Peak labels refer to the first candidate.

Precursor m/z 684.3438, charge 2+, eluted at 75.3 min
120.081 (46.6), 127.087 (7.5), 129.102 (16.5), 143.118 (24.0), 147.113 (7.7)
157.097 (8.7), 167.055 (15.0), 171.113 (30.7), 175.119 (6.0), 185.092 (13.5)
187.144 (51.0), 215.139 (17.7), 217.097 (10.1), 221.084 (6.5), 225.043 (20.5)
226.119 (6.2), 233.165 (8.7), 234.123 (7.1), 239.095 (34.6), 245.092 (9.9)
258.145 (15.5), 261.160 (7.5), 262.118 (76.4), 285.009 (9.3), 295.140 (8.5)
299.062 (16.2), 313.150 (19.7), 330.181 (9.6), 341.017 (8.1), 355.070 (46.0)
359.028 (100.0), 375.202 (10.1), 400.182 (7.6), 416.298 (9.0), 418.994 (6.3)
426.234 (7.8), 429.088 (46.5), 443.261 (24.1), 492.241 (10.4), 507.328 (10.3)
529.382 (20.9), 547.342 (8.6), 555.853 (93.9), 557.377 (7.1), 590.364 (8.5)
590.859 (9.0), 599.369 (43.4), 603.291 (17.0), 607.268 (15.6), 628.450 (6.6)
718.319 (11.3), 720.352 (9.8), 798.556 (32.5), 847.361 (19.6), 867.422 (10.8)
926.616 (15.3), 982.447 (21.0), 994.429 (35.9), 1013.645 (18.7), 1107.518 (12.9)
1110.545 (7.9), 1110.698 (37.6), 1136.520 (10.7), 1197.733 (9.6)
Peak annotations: {"147.113": "y(1)+ +K", "492.241": "y(5)+", "607.268": "y(6)+ +D", "720.352": "y(7)+ +L", "867.422": "y(8)+ +F", "982.447": "y(9)+ +D", "1110.545": "y(10)+ +K", "258.145": "b(2)+ +(+43.01)-TL", "129.102": "y(1)-H2O+", "120.081": "imm F"}
Likeliest peptide: (+43.01)-TLKDFLDSSNGK
Estimated probability: 30%
Also possible: other - 70%

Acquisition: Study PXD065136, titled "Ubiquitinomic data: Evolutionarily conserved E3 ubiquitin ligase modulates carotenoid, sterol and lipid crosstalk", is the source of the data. Taxon: Phaffia rhodozyma. Sample conditions: strain: CBS 6938; material: cells; time: 12 h culture; extract: K-ε-GG ubiquitin remnant peptide enrichment. Digestion of the proteins employed trypsin. Fragmentation was carried out by HCD, with Q Exactive HF-X as the instrument.